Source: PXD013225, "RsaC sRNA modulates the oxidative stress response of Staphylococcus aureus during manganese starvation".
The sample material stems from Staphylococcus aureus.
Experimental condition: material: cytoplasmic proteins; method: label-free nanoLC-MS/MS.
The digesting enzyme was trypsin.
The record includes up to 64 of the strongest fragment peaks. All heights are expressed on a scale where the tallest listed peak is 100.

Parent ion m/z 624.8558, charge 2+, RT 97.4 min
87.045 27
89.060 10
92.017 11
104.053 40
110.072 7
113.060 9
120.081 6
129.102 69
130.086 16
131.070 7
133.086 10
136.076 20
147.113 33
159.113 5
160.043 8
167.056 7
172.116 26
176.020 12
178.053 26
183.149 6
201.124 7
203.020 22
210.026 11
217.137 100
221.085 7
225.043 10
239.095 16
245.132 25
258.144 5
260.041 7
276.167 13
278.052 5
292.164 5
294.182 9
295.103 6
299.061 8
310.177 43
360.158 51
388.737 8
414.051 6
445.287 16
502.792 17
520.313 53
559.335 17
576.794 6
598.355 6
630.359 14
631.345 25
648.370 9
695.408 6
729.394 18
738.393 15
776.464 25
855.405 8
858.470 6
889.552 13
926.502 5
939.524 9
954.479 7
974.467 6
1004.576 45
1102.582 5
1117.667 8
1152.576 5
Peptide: MLDLKQPIYK
Posterior probability: 99%
PTMs: none
Formula: C58H97N13O15S
Mass error: +1.8 ppm
Matched intensity: 61%
Fragment assignments: 147.11 y1; 310.18 y2; 520.31 y4; 648.37 y5; 776.46 y6; 388.74 y6²⁺; 889.55 y7; 1004.58 y8; 502.79 y8²⁺; 1117.67 y9; 559.34 y9²⁺; 245.13 b2; 360.16 b3; 729.39 b6; 939.52 b8; 129.10 y1-H2O; 130.09 y1-NH3; 631.35 y5-NH3; 292.16 b5-H2O²⁺; 217.14 a2; 104.05 Imm-M; 136.08 Imm-Y